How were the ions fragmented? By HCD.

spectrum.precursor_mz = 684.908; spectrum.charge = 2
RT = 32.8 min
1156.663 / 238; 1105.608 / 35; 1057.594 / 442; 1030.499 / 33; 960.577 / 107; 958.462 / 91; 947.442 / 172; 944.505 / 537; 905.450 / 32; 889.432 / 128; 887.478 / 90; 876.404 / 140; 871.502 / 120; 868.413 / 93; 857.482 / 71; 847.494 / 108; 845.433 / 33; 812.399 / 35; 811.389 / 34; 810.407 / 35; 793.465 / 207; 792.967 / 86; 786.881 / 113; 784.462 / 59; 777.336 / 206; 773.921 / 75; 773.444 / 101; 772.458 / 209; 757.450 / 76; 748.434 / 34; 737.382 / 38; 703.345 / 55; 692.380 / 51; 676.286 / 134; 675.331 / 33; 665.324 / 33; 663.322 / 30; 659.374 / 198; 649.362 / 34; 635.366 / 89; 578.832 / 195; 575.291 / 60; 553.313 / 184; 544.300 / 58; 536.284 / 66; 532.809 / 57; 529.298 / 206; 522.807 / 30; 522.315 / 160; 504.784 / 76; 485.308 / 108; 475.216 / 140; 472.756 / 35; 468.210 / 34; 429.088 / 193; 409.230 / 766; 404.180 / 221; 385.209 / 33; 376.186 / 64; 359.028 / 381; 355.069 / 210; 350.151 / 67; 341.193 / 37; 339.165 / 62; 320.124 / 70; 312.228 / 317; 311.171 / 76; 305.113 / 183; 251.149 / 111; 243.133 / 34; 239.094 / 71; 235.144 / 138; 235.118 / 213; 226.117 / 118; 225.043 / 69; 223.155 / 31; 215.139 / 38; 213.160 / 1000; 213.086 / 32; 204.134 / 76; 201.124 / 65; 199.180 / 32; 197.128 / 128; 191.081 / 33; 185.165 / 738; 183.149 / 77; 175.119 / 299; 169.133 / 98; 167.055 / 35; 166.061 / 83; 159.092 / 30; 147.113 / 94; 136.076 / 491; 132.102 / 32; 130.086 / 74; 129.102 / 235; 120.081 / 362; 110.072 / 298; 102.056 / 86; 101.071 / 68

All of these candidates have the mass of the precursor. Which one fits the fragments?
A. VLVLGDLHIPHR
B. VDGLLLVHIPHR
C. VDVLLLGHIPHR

VLVLGDLHIPHR, candidate A. Match counts for b and y ions: 14 for A, 8 for B and 7 for C.

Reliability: 99%
Labelled peaks: Imm-H at 110.072; y1 at 175.119; a2 at 185.165; b2 at 213.160; internal-LH-CO at 223.155; internal-PH at 235.118; internal-LH at 251.149; b3 at 312.228; internal-VLGD at 385.209; y3 at 409.230; y8++ at 472.756; y4 at 522.315; y9++ at 529.298; y10++ at 578.832; y5 at 659.374; y6 at 772.458; y7 at 887.478; y8 at 944.505; y9 at 1057.594; y10 at 1156.663